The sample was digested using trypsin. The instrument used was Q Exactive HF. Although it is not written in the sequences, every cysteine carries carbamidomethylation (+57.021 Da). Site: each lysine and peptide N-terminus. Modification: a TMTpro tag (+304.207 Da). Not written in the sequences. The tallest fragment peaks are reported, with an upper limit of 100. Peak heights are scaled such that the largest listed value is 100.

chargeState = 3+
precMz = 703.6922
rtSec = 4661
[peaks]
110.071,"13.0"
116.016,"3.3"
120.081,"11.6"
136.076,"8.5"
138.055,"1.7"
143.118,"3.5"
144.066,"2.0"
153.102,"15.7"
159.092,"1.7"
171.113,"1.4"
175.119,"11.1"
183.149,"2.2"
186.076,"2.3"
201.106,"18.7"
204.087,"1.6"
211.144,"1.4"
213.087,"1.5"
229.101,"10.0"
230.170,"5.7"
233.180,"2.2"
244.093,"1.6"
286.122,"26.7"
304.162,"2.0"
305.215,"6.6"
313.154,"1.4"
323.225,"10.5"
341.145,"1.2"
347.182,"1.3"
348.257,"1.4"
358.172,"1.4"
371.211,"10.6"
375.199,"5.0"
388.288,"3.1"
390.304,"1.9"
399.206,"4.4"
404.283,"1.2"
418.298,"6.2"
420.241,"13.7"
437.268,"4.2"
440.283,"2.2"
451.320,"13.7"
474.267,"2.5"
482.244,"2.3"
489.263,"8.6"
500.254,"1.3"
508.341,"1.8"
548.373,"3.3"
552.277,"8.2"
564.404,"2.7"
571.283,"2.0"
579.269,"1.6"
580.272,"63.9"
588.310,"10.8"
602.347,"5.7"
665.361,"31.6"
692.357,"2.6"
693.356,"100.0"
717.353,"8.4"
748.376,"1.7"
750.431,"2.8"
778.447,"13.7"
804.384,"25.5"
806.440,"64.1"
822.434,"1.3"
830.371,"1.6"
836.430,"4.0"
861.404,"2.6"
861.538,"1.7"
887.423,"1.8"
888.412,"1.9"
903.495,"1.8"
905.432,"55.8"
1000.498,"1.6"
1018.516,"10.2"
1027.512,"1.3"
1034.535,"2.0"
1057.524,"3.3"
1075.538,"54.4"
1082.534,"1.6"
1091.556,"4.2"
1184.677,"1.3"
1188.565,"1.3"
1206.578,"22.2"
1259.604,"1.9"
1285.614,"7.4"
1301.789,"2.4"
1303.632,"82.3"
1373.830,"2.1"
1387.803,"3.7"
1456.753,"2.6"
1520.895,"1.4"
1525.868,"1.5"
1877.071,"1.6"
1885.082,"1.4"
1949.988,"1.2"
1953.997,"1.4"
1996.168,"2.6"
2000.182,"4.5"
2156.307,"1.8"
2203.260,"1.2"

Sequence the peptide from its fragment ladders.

Taking the precursor at m/z 703.6922 with its charge of 3+, we get a neutral mass of 2108.055 Da.

y series, read from the C-terminus, beginning at water plus a proton (19.018):
y1 175.119: +156.101 = R
y2 304.162: +129.043 = E
y3 375.199: +71.037 = A
y4 474.267: +99.068 = V
y5 588.310: +114.043 = N
y6 717.353: +129.043 = E
y7 804.384: +87.031 = S
y8 905.432: +101.048 = T
y9 1018.516: +113.084 = L/I
y10 1075.538: +57.022 = G
y11 1206.578: +131.040 = M
y12 1303.632: +97.054 = P
Remainder from the last y ion to MH+: 805.43 = residues not identified by this step

b-ion series, N-terminus onward, starting at 1.007 (a proton):
b1 420.241: +419.234 = D with the terminal +304.21
b2 580.272: +160.031 = C(+57.02)
b3 693.356: +113.084 = L/I
b4 806.440: +113.084 = L/I
b5 903.495: +97.055 = P
b6 1034.535: +131.040 = M
b7 1091.556: +57.021 = G

The assignment is DCLIPMGITSENVAER, and calculation gives its mass as 2108.057 Da. Caveat: nothing in these steps tells L from I.

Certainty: firm, 99%
Annotation: internal GI-CO = 143.118; internal GI = 171.113; y1 = 175.119; internal IP-CO = 183.149; internal PM-CO = 201.106; internal IP = 211.144; internal PM = 229.101; internal EN = 244.093; internal PMG = 286.122; y2 = 304.162; intact tag = 305.215; y3-NH3 = 358.172; y3 = 375.199; internal IPMG = 399.206; b1 = 420.241; y4 = 474.267; internal PMGIT = 500.254; a2 = 552.277; y5-NH3 = 571.283; b2 = 580.272; y5 = 588.310; a3 = 665.361; b3 = 693.356; y6 = 717.353; a4 = 778.447; y7 = 804.384; b4 = 806.440; y8-H2O = 887.423; y8-NH3 = 888.412; b5 = 903.495; y8 = 905.432; y9-H2O = 1000.498; y9 = 1018.516; b6 = 1034.535; y10-H2O = 1057.524; y10 = 1075.538; b7 = 1091.556; y11-H2O = 1188.565; y11 = 1206.578; y12-H2O = 1285.614; y12 = 1303.632